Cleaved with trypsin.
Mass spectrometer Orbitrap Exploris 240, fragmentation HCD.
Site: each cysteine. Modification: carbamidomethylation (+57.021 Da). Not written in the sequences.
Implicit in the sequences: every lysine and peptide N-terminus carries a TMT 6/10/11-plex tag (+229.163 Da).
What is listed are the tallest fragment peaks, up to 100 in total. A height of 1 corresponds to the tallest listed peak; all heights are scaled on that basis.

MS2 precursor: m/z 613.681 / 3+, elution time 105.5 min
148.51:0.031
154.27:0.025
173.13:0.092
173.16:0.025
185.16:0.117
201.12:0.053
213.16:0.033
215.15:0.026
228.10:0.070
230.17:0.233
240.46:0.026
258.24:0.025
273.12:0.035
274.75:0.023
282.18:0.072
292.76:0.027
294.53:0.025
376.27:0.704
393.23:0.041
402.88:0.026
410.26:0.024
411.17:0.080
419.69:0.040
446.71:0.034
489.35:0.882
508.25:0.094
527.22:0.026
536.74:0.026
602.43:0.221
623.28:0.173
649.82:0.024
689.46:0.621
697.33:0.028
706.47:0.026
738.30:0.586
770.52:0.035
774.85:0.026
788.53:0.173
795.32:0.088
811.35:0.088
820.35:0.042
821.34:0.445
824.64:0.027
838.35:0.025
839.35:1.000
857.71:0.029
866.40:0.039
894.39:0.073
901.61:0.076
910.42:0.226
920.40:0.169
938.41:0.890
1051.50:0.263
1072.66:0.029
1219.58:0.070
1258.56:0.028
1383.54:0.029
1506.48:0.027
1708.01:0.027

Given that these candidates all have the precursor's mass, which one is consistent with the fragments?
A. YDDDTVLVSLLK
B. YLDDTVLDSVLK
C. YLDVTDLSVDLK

Answer: A

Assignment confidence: 0.99
Fragment annotation:
| m/z | ion |
|---|---|
| 173.13 | TV-CO internal |
| 185.16 | VL-CO internal |
| 201.12 | TV internal |
| 213.16 | VL internal |
| 230.17 | tag ion |
| 376.27 | y1 |
| 393.23 | b1 |
| 489.35 | y2 |
| 508.25 | b2 |
| 602.43 | y3 |
| 623.28 | b3 |
| 689.46 | y4 |
| 738.30 | b4 |
| 770.52 | y5-H2O |
| 788.53 | y5 |
| 811.35 | a5 |
| 821.34 | b5-H2O |
| 839.35 | b5 |
| 901.61 | y6 |
| 910.42 | a6 |
| 920.40 | b6-H2O |
| 938.41 | b6 |
| 1051.50 | b7 |
| 1219.58 | b9-H2O |